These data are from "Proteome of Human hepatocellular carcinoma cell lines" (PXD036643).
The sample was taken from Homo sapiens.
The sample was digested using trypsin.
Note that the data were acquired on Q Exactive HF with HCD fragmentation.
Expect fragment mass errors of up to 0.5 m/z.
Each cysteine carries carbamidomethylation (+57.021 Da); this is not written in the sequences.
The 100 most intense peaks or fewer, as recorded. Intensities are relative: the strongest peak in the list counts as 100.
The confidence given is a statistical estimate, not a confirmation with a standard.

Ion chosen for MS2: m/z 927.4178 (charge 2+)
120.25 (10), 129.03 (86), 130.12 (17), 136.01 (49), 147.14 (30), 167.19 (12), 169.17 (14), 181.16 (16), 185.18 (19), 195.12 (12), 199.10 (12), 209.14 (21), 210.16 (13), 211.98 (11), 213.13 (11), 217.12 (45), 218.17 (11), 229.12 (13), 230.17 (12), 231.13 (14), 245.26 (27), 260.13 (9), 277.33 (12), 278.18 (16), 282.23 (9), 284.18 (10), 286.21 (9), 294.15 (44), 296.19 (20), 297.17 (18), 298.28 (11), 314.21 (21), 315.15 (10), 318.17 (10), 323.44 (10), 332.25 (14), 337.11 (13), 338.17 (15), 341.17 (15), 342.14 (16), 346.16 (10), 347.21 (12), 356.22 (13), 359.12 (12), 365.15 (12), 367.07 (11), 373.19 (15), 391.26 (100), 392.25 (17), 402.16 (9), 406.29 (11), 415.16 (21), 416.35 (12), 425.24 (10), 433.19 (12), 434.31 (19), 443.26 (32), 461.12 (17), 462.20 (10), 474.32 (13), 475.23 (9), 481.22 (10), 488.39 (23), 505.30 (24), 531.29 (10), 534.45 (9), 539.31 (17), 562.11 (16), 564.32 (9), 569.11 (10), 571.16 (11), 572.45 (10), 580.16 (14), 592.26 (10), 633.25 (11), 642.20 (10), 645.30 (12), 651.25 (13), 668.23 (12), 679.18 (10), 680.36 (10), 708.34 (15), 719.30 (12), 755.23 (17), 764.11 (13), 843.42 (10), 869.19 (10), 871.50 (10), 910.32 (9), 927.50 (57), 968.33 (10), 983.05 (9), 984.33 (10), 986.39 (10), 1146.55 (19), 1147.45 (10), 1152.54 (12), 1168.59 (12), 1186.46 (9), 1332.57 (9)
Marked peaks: {"147.14": "y1 +K", "294.15": "y2 +F", "391.26": "y3 +P", "505.30": "y4 +N", "668.23": "y5 +Y", "1146.55": "y9", "230.17": "b2 +KT", "359.12": "b3 +E", "474.32": "b4 +D", "708.34": "b6 +SF", "871.50": "b7 +Y", "1186.46": "b10 +NNS", "129.03": "y1-H2O", "213.13": "b2-NH3", "341.17": "b3-H2O", "342.14": "b3-NH3", "1168.59": "b10-H2O", "1332.57": "b11-NH3", "680.36": "a6", "120.25": "imm F", "136.01": "imm Y", "392.25": "y3 M+1", "1147.45": "y9 M+1"}
Proposed peptide: KTEDSFYNNSYNPFK
Estimated probability: 99%
Share of listed intensity explained: 33% | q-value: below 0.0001 | From protein: EH domain-binding protein 1 (EHBP1, Q8NDI1) | Protein's organism: Homo sapiens | Measured neutral mass: 1852.821 Da